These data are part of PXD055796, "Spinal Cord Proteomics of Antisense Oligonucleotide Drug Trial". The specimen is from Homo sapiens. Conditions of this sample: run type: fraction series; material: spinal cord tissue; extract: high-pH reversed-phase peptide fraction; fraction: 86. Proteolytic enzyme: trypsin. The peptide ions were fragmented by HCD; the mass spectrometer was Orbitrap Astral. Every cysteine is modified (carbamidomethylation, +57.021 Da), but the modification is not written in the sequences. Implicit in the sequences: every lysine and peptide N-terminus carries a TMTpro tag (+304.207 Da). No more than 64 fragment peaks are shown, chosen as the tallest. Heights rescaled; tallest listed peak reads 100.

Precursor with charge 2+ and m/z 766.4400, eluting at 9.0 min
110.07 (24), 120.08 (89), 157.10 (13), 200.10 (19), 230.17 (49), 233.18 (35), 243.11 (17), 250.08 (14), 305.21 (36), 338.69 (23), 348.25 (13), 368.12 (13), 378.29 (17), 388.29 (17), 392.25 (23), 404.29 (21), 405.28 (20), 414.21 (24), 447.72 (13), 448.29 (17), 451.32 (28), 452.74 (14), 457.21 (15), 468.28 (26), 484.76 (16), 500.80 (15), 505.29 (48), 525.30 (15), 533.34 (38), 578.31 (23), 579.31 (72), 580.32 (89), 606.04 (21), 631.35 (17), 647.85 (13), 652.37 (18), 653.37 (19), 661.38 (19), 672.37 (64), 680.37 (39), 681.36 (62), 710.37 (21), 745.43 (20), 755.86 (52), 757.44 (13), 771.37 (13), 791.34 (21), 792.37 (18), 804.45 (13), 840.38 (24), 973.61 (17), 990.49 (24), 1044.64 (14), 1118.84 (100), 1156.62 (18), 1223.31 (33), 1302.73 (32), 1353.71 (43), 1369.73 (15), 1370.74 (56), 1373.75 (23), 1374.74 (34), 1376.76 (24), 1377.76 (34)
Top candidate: AEILELAGNAAR [moderate]
Neutral mass: 1530.865 Da
Annotation:
- intact tag, 305.21
- a1, 348.25
- y4-17, 414.21
- b2, 505.29
- y7, 672.37
- parent-18(2+), 757.44
- y11, 1156.62